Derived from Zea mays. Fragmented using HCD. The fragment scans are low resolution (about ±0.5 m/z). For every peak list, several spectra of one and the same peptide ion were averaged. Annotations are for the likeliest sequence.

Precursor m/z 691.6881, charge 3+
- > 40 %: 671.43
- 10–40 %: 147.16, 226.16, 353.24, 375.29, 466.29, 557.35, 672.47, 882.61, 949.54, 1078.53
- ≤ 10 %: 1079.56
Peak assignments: 147.16 = y1; 375.29 = y3; 671.43 = y6; 949.54 = y8; 1078.53 = y9; 882.61 = b8; 557.35 = y5-NH3; 353.24 = b3-H2O; 466.29 = b4-H2O or y8-H2O++; 672.47 = y6 13C; 1079.56 = y9 13C
Peptide candidates:
1. EQLLVIEGIEYDPQANNK: 0.90
Modifications: none
Elemental formula: C91H145N23O32
Share of listed intensity explained: 93%
Cleavages seen: 6 of 17
Stretches of unproven order: E1-G8, Y11-D12, P13-A15